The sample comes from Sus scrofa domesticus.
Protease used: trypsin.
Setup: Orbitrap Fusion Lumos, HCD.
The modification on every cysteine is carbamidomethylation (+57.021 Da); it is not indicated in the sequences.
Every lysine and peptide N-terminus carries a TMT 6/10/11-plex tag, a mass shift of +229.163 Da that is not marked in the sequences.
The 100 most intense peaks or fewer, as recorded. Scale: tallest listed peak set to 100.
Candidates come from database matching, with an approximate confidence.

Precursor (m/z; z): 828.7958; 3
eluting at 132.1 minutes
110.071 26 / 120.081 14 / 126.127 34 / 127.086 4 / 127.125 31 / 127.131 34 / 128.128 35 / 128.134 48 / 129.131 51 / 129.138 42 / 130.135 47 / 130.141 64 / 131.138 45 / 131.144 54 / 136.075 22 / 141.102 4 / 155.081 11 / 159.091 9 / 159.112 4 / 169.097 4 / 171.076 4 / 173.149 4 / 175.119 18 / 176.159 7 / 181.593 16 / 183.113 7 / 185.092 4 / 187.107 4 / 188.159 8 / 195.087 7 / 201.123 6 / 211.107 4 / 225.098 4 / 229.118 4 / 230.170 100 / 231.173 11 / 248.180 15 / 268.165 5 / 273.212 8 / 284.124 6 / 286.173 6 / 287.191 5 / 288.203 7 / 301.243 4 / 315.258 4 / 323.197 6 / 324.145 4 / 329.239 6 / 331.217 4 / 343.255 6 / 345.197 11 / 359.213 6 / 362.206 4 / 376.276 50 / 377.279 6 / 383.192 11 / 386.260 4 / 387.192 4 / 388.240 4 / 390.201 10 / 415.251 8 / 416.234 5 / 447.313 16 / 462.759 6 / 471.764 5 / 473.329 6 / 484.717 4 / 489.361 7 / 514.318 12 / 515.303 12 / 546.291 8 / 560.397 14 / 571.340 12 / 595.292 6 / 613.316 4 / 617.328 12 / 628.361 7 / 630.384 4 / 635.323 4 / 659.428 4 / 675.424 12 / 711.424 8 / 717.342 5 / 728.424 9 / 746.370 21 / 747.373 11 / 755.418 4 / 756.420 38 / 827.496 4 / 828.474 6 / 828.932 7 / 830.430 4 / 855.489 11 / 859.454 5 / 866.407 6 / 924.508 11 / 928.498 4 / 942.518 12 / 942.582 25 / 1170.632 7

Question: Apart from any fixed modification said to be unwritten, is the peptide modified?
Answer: Nope.

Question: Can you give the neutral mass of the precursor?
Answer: In daltons, 2483.366, from (m/z − 1.00728) × 3.

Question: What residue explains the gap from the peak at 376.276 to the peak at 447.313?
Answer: Observed difference: 71.037. Matching residue: alanine (A). Residue mass: 71.037.

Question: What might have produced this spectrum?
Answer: GQVGGQVSVEVDSAPGIDLAK
Confidence: firm, 99%

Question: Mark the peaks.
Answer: 126.13 = reporter | 127.13 = reporter | 127.13 = reporter | 128.13 = reporter | 128.13 = reporter | 129.13 = reporter | 129.14 = reporter | 130.14 = reporter | 130.14 = reporter | 131.14 = reporter | 131.14 = reporter | 230.17 = cleaved tag | 231.17 = cleaved tag isotope | 268.17 = int(PGI) | 287.19 = b1 | 376.28 = y1 | 377.28 = y1 isotope | 383.19 = int(PGID) | 415.25 = b2 | 447.31 = y2 | 514.32 = b3 | 560.40 = y3 | 571.34 = b4 | 628.36 = b5 | 675.42 = y4 | 728.42 = a6 | 756.42 = b6 | 827.50 = a7 | 855.49 = b7 | 924.51 = b8-18 | 942.52 = b8 | 942.58 = y7 | 1170.63 = b10

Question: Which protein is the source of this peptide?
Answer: Keratin, type I cytoskeletal 19 (A0A480NN13), residues 235 to 255; number of other genes with the same peptide: 4.

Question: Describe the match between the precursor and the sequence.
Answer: The calculated value is m/z 828.7952, and the resulting error is +0.7 ppm.

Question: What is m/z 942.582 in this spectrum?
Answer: m/z 942.582 corresponds to y7, i.e. the last 7 residues (PGIDLAK), charge 1+.

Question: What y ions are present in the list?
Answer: y1, y2, y3, y4 and y7.